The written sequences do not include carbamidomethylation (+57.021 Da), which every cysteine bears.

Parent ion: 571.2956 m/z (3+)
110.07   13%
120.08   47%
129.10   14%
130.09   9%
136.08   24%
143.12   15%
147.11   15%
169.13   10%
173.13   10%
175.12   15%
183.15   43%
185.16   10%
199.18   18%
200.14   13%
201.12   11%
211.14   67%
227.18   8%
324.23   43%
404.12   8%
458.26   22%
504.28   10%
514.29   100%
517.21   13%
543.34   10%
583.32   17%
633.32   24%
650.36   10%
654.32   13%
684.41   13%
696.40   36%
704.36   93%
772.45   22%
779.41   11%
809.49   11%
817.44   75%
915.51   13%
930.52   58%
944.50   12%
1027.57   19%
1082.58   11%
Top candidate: ICDQISDAILDAHLK
Confidence: 0.90
Elemental formula: C73H122N20O25S
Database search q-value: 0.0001
Precursor neutral mass: 1710.865 Da
Order taken from the database: I1-Q4, S6-A8, D11-L14
Peaks accounted for:
110.07   13% H immonium
120.08   47% ?
129.10   14% y1-H2O
130.09   9% y1-NH3
136.08   24% ?
143.12   15% ?
147.11   15% y1
169.13   10% ?
173.13   10% ?
175.12   15% ?
183.15   43% ?
185.16   10% ?
199.18   18% ?
200.14   13% ?
201.12   11% ?
211.14   67% ?
227.18   8% ?
324.23   43% ?
404.12   8% ?
458.26   22% ?
504.28   10% ?
514.29   100% ?
517.21   13% b4
543.34   10% ?
583.32   17% y5
633.32   24% ?
650.36   10% ?
654.32   13% ?
684.41   13% ?
696.40   36% y6
704.36   93% ?
772.45   22% ?
779.41   11% ?
809.49   11% y7
817.44   75% ?
915.51   13% ?
930.52   58% ?
944.50   12% ?
1027.57   19% ?
1082.58   11% y10

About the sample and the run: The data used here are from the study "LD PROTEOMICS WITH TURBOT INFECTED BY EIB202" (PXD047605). Organism: Scophthalmus maximus. Experimental condition: material: liver lipid droplets; time: 48 hours post-injection; treatment: PBS injection (control). The digest was prepared with trypsin. Spectra were acquired by HCD fragmentation; the instrument was Q Exactive HF.